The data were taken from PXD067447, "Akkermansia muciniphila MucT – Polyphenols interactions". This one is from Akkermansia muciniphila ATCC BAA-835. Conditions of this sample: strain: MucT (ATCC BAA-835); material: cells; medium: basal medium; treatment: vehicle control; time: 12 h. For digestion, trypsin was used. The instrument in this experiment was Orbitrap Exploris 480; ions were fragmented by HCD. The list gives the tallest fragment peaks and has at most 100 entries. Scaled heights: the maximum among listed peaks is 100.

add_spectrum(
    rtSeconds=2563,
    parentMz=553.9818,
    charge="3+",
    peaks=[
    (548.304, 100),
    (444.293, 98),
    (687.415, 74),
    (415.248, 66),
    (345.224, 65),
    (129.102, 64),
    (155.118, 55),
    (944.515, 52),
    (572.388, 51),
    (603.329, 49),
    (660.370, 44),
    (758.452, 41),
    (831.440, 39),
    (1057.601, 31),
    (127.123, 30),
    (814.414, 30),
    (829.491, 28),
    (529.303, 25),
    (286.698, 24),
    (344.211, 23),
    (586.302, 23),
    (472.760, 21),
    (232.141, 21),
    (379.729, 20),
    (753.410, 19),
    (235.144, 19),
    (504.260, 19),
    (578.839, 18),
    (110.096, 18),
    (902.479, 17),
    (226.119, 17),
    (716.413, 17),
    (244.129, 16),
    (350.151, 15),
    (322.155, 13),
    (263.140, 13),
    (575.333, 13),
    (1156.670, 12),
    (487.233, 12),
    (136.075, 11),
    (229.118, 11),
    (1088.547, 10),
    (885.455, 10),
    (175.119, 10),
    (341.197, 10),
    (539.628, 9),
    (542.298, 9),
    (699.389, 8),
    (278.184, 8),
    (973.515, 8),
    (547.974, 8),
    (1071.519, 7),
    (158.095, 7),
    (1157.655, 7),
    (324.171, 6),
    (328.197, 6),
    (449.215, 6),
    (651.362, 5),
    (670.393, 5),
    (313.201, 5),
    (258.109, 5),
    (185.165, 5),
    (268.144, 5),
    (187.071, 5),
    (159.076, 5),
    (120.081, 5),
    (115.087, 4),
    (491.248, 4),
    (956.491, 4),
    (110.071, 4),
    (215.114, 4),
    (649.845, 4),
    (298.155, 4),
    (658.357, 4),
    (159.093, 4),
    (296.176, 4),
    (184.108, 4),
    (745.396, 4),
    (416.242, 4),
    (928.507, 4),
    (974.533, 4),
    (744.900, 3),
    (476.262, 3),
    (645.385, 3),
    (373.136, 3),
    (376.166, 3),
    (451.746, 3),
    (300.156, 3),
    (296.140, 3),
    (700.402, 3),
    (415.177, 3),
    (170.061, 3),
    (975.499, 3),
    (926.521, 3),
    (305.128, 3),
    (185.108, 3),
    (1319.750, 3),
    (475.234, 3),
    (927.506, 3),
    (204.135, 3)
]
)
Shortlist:
#1 (+26)-KWYVIDAADKVLGR (0.90)
PTMs: an acetaldehyde adduct on the N-terminus | Theoretical neutral mass: 1658.9144 Da | Explained intensity: 86% | Bonds covered: 13 of 13 | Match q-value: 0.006 | Order not shown by the fragments: none
Ion assignments:
a1: 127.12
imm Y: 136.08
b1: 155.12
internal-DA-CO: 159.08
imm W: 159.09
y1: 175.12
internal-DA: 187.07
y2-NH3: 215.11
internal-ID: 229.12
y2: 232.14
internal-YV-CO: 235.14
internal-DK: 244.13
internal-DAA: 258.11
internal-YV: 263.14
y5-NH3 2+: 278.18
y5 2+: 286.70
internal-IDA: 300.16
a2: 313.20
internal-WY-CO: 322.16
b2-NH3: 324.17
y3-NH3: 328.20
b2: 341.20
y6 2+: 344.21
y3: 345.22
internal-WY: 350.15
internal-DAAD: 373.14
y7 2+: 379.73
y8 2+: 415.25
y4: 444.29
b7 2+: 451.75
y9 2+: 472.76
a3: 476.26
b3-NH3: 487.23
internal-YVID: 491.25
b3: 504.26
y10 2+: 529.30
p-H2O 3+: 547.97
p-NH3 3+: 548.30
y5: 572.39
a4: 575.33
y11 2+: 578.84
b4-NH3: 586.30
b4: 603.33
b11-NH3 2+: 649.85
y12-H2O 2+: 651.36
b11 2+: 658.36
y12 2+: 660.37
y6-NH3: 670.39
y6: 687.42
b5-NH3: 699.39
b5: 716.41
y13-NH3 2+: 744.90
y13-NH3 2+ isotope: 745.40
y13 2+: 753.41
y7: 758.45
b6-NH3: 814.41
y8: 829.49
b6: 831.44
b7-NH3: 885.46
b7: 902.48
y9: 944.52
b8-NH3: 956.49
b8: 973.52
y10: 1057.60
b9-NH3: 1071.52
b9: 1088.55
y11: 1156.67